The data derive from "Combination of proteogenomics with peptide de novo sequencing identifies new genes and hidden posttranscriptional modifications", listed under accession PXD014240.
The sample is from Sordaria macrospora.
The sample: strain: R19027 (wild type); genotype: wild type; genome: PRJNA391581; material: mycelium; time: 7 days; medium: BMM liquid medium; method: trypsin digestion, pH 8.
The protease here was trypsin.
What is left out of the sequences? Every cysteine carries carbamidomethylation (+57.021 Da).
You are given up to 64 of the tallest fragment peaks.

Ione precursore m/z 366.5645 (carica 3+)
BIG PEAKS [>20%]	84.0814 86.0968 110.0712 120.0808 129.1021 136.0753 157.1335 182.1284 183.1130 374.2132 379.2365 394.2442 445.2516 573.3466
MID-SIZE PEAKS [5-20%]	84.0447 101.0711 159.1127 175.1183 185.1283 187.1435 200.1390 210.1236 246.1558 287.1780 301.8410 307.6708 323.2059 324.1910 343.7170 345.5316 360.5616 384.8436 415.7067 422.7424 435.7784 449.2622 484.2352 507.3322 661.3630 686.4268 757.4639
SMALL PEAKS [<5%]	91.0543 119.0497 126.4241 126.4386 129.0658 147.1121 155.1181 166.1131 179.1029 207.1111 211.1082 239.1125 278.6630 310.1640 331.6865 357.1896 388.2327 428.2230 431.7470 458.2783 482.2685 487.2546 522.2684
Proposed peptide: QVIALKAQAR, 0.99
Modified residues: none
Precursor error: -0.0 ppm
Explained intensity: 56%
Bond coverage: 8 of 9
Taxon: Sordaria macrospora
Observed mass: 1096.672 Da
Residues the ladder does not order: Q1-V2
Peak assignments: immonium Q-NH3 (84.0447), immonium K-NH3 (84.0814), immonium L/I (86.0968), a1 (101.0711), internal IA-CO (157.1335), y1 (175.1183), internal IA (185.1283), a2 (200.1390), b2-H2O (210.1236), b2-NH3 (211.1082), y2 (246.1558), y5-NH3(2+) (278.6630), y5(2+) (287.1780), b3-H2O (323.2059), b3-NH3 (324.1910), y6(2+) (343.7170), y3-NH3 (357.1896), precursor-H2O(3+) (360.5616), y3 (374.2132), y7(2+) (379.2365), b4-H2O (394.2442), y4-NH3 (428.2230), y8(2+) (435.7784), y4 (445.2516), b5-H2O (507.3322), y5 (573.3466), y6 (686.4268), y7 (757.4639)